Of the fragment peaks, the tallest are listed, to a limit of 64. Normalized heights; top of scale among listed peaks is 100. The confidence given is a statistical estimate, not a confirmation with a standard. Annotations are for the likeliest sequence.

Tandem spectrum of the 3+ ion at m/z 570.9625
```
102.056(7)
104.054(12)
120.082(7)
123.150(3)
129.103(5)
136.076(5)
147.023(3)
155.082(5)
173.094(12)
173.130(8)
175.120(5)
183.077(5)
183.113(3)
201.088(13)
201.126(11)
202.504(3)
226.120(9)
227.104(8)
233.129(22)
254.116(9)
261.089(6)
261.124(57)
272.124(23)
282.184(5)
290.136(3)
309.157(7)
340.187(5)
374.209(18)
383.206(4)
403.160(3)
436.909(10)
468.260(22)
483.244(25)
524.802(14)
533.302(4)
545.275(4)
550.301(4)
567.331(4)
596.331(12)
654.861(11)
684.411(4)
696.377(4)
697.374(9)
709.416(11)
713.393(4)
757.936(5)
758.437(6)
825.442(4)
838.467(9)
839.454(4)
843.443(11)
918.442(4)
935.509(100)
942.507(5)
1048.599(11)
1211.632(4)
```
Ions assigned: 175.120 -> y1 +R; 483.244 -> y5; 596.331 -> y6 +L; 709.416 -> y7 +L; 838.467 -> y8 +E; 935.509 -> y9 +P; 468.260 -> y9 2+; 1048.599 -> y10 +L; 524.802 -> y10 2+; 654.861 -> y12 2+ +PY; 201.088 -> b2 +EA; 272.124 -> b3 +A; 403.160 -> b4 +M; 183.077 -> b2-H2O; 254.116 -> b3-H2O; 102.056 -> a1; 173.094 -> a2; 227.104 -> int(PE); 233.129 -> int(PY-CO); 261.124 -> int(PY); 340.187 -> int(LPE); 374.209 -> int(PYL); 713.393 -> int(PYLPEL); 104.054 -> M immonium; 136.076 -> Y immonium
Assignment: EAAMPYLPELLGGHGR
Confidence in the match: confident
Chemical formula: C76H119N21O22S
Explained intensity: 72%
Backbone bonds with an ion: 10 of 15
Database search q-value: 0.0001
Protein: Predicted nucleotide-binding protein, sugar kinase/HSP70/actin superfamily (SAMN02745219_03171, A0A1M6LKE8)
Protein positions: 266-281

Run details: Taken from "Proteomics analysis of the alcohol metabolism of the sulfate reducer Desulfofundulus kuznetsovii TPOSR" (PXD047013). Species sampled: Desulfofundulus sp. TPOSR. Sample details: strain: TPOSR (DSM 110707); genome: GCF_011393055.1; material: cells; treatment: lactate (20 mM) as electron donor; time: mid-exponential phase. The protease used was trypsin. Recorded with HCD fragmentation (instrument: Orbitrap Exploris 480).